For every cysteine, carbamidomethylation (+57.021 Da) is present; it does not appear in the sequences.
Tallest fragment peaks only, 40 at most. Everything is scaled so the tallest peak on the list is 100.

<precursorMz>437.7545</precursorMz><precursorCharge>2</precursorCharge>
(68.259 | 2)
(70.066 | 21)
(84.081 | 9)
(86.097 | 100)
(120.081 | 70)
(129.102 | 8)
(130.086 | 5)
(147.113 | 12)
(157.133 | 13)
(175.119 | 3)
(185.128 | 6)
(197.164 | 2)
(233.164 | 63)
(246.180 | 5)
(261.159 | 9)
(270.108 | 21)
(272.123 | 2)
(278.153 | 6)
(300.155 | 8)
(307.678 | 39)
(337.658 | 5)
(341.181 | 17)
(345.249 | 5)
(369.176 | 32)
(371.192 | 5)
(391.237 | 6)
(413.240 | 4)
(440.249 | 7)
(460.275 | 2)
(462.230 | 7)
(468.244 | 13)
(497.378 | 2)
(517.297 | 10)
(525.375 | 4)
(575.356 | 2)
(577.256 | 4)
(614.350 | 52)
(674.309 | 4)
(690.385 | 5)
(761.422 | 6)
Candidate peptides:
* LADAILMK, confident
Elemental formula: C39H71N9O11S
Monoisotopic mass: 873.4994 Da
Error: -5.6 ppm
Peak annotations:
(68.259 | 2) n/a
(70.066 | 21) n/a
(84.081 | 9) Imm-K-17
(86.097 | 100) Imm-L/I
(120.081 | 70) n/a
(129.102 | 8) y1-18
(130.086 | 5) y1-17
(147.113 | 12) y1
(157.133 | 13) a2
(175.119 | 3) n/a
(185.128 | 6) b2
(197.164 | 2) n/a
(233.164 | 63) n/a
(246.180 | 5) n/a
(261.159 | 9) n/a
(270.108 | 21) n/a
(272.123 | 2) n/a
(278.153 | 6) y2
(300.155 | 8) b3
(307.678 | 39) n/a
(337.658 | 5) n/a
(341.181 | 17) n/a
(345.249 | 5) n/a
(369.176 | 32) n/a
(371.192 | 5) b4
(391.237 | 6) y3
(413.240 | 4) DAIL internal
(440.249 | 7) n/a
(460.275 | 2) n/a
(462.230 | 7) n/a
(468.244 | 13) n/a
(497.378 | 2) n/a
(517.297 | 10) n/a
(525.375 | 4) n/a
(575.356 | 2) y5
(577.256 | 4) n/a
(614.350 | 52) n/a
(674.309 | 4) n/a
(690.385 | 5) y6
(761.422 | 6) y7
Likely co-fragmented peptide: LFPGDVVK (2+, m/z 437.75): y2 (246.180) | b2 (261.159) | y3 (345.249) | y4 (460.275) | y5 (517.297) | y6 (614.350)

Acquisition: The sample derives from Segatella baroniae B14. The proteins had been digested by trypsin. Spectra were recorded on Q Exactive HF using HCD fragmentation.